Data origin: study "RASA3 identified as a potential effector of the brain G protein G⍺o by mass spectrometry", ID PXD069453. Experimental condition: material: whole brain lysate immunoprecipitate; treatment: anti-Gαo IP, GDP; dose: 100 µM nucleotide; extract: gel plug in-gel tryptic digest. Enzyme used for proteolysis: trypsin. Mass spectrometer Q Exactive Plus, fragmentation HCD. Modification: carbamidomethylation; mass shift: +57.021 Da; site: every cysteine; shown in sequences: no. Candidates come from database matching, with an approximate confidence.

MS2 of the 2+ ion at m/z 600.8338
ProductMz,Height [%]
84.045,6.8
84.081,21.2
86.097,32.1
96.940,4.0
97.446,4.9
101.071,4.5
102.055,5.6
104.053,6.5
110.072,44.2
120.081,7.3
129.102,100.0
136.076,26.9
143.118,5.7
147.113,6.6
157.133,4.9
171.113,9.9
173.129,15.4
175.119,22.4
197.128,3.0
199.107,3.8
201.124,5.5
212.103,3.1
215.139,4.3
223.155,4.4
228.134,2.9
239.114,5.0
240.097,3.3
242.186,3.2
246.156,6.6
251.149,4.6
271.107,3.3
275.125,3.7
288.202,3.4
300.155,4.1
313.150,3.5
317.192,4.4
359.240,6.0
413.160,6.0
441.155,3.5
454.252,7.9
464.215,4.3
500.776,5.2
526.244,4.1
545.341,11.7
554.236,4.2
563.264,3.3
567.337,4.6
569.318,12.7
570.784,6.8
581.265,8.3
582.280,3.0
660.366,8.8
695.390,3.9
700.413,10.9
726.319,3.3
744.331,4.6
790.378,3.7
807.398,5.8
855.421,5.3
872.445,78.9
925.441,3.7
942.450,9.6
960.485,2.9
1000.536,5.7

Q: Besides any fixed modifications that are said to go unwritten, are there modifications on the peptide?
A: None to report.

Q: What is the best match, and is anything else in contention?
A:
1) SLKPDDLGSLR (confidence 0.99)

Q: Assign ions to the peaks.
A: y1 (175.119), y2 (288.202), y5 (545.341), y6 (660.366), y8 (872.445), y9 (1000.536), y9^2 (500.776), b2 (201.124), y8-NH3 (855.421), a2 (173.129), immonium K-NH3 (84.081), immonium L/I (86.097)